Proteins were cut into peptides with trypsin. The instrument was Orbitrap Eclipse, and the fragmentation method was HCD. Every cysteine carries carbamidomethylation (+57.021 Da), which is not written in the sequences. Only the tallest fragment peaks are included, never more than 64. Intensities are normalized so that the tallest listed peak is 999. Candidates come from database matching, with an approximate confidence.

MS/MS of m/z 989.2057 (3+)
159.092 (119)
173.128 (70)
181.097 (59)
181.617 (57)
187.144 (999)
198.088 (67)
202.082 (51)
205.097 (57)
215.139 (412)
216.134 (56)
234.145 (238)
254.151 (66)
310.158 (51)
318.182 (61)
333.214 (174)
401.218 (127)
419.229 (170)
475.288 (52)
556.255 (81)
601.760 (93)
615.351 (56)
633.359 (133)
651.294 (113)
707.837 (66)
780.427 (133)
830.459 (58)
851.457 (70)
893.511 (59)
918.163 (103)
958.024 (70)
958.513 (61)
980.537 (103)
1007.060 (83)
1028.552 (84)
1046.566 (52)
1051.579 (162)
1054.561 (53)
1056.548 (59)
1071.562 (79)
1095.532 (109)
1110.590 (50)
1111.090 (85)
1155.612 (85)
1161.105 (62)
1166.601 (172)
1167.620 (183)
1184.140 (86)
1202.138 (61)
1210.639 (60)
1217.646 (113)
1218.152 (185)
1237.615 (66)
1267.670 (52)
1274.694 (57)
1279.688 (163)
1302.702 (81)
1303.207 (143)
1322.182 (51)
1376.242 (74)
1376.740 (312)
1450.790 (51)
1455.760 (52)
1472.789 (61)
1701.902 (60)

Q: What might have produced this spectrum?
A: TIFGLTLEQKRNDAVIDASLFSNVVSK - high, 99%

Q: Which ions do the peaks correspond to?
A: 234.145 is y2 +SK, 333.214 is y3 +V, 780.427 is y7, 893.511 is y8 +L, 980.537 is y9 +S, 1051.579 is y10 +A, 1166.601 is y11 +D, 1279.688 is y12 +I, 1110.590 is y20 2+, 1217.646 is y22 2+ +TL, 1302.702 is y24 2+ +GL, 1376.242 is y25 2+ +F, 215.139 is b2 +TI, 419.229 is b4 +FG, 633.359 is b6 +LT, 958.024 is b17 2+, 1210.639 is b22 2+, 1267.670 is b23 2+ +N, 216.134 is y2-H2O, 401.218 is b4-H2O, 615.351 is b6-H2O, 1028.552 is b19-NH3 2+, 1202.138 is b22-NH3 2+, 187.144 is a2, 202.082 is internal SN, 205.097 is internal FG, 318.182 is internal IFG, 1111.090 is y20 2+ isotope, 1218.152 is y22 2+ isotope, 1303.207 is y24 2+ isotope

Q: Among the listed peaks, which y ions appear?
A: y2, y3, y7, y8, y9, y10, y11, y12, y20, y22, y24 and y25.

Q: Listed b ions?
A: b2, b4, b6, b17, b22 and b23.

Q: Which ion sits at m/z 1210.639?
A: The annotation at m/z 1210.639 is b22 2+, which stands for the first 22 residues (TIFGLTLEQKRNDAVIDASLFS), charge 2+.

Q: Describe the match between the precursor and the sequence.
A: The mass error is +1.1 ppm, as the calculated m/z is 989.2046.